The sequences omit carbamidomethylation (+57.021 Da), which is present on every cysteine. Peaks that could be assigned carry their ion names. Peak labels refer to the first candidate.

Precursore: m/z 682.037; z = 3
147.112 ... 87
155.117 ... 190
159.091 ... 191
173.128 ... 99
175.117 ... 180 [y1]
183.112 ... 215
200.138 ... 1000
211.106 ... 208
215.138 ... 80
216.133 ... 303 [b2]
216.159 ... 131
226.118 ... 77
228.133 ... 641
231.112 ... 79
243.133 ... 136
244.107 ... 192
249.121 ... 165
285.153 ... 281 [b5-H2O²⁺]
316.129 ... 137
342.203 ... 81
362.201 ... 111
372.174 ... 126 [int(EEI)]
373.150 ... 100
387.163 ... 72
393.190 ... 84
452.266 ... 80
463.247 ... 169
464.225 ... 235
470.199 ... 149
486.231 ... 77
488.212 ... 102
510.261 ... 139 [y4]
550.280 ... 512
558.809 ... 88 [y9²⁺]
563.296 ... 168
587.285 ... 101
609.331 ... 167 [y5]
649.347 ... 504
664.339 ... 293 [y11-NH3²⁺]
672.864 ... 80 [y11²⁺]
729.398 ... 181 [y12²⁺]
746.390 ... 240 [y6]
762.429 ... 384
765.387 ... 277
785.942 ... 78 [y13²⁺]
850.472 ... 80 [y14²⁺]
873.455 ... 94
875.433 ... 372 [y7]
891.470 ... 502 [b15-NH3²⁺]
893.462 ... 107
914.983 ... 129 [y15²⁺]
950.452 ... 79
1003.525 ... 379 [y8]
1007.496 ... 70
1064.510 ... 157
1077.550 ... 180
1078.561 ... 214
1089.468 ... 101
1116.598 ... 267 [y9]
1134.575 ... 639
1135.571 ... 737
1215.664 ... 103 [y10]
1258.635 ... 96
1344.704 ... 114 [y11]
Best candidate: SKEEILEVIKEHVTYAR
Confidence: 0.99
Theoretical neutral mass: 2043.1001 Da
Explained intensity: 31%
Backbone bonds with an ion: 13 of 16
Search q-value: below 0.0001
Source protein: 2-isopropylmalate synthase (leuA, A0AAX1K392)
Residues: 113-129
Neutral mass: 2043.089 Da
Likely interfering peptide: NLGWEIVSTGGTK/2 at m/z 681.36, with y1 147.11, b2 228.13, y4 362.20, y5 463.25, y6 550.28, y7 649.35, y8 762.43, y10 1077.55, y11 1134.58

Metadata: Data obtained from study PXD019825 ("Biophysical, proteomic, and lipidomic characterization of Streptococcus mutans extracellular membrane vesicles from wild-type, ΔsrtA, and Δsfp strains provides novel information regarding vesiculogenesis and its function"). The sample was sourced from Streptococcus mutans serotype C. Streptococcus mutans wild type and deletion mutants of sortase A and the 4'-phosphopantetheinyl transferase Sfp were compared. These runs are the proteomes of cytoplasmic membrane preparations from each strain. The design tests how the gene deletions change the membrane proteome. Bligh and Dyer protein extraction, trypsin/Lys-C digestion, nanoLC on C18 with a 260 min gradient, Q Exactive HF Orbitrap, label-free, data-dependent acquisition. The sample: material: cytoplasmic membrane; medium: Terleckyj defined medium; genotype: srtA deletion. Proteins were proteolysed with trypsin. Instrument for these spectra: Q Exactive HF.